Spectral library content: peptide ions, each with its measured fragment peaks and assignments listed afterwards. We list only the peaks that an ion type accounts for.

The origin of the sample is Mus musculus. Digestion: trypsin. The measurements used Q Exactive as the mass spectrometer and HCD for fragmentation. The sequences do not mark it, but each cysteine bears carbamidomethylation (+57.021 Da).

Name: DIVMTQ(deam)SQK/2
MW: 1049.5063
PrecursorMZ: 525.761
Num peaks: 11
84.081 7 Imm-K-NH3
86.097 29 Imm-L/I
129.102 11 y1-H2O
147.112 5 y1
201.123 100 a2
229.117 31 b2
258.144 6 y2-NH3
362.203 11 y3
592.291 16 y5
723.333 21 y6
822.402 18 y7
Conf.: probable, 90%